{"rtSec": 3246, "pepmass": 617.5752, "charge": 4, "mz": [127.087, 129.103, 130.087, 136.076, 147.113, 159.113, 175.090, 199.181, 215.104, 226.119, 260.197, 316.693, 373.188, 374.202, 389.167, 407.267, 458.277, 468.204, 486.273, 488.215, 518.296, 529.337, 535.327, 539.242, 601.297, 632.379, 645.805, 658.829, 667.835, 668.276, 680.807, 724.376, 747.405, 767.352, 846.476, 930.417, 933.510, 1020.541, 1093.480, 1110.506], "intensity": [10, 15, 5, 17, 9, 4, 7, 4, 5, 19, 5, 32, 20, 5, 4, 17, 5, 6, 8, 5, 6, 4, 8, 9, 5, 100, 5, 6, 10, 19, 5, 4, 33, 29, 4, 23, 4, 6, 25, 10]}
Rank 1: AMQHAEVYYKLISSVDPQFLK
Chance of being right: 0.99
Also possible: none
Mods: none; Calculated monoisotopic mass: 2466.2617 Da; Backbone bonds with an ion: 15 of 20; Organism: Homo sapiens; Neutral mass: 2466.272 Da
Annotation: y1-H2O (129.103), y1-NH3 (130.087), imm(Y) (136.076), y1 (147.113), a2 (175.090), internal VD (215.104), internal PQ (226.119), y2 (260.197), y5^2 (316.693), internal PQF (373.188), internal SSVD (389.167), y3 (407.267), b4 (468.204), internal PQFL (486.273), internal DPQF (488.215), y4-NH3 (518.296), y4 (535.327), b5 (539.242), y5 (632.379), b11-H2O^2 (658.829), b11^2 (667.835), b12^2 (724.376), y6 (747.405), b7 (767.352), y7 (846.476), b8 (930.417), y8 (933.510), y9 (1020.541), b9 (1093.480)

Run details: Sample source (organism): Homo sapiens. Protease used: trypsin. Which fragmentation method? HCD.